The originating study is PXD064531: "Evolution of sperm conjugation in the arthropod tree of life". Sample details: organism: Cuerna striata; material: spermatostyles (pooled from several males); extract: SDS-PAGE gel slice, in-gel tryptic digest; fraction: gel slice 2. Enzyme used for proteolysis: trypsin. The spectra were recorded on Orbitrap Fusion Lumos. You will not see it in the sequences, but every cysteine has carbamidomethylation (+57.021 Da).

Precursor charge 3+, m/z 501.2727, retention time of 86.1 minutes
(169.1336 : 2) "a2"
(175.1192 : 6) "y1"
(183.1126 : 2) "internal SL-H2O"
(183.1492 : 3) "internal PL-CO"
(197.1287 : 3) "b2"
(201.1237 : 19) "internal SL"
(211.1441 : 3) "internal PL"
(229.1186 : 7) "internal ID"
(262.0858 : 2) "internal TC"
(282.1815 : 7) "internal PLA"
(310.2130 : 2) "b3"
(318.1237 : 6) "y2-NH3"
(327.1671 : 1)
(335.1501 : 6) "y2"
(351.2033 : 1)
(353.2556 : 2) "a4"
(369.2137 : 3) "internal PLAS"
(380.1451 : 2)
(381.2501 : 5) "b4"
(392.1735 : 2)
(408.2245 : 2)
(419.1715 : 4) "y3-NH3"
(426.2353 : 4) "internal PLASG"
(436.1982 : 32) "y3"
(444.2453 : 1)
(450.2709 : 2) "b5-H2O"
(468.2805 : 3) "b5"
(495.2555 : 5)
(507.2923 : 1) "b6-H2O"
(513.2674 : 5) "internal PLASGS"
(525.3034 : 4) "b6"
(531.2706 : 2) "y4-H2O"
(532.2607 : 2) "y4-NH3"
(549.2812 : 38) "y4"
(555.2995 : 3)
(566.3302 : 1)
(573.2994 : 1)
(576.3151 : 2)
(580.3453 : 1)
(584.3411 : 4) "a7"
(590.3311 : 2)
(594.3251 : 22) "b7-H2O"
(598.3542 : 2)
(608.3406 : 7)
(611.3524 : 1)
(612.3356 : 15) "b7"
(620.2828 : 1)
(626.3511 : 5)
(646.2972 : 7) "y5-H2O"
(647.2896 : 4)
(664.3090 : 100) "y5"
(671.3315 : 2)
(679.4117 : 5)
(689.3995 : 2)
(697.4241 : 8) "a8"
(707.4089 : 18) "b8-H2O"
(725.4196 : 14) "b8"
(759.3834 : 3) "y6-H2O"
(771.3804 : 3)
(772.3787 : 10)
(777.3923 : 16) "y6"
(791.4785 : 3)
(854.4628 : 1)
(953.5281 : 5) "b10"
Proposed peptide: VPLASGSLIDLTCR
How sure: 98%
Chemical formula: C64H112N18O21S
Theoretical neutral mass: 1500.7970 Da
Intensity explained: 84%
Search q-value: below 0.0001
Neutral mass: 1500.796 Da
Residues the ladder does not order: V1-P2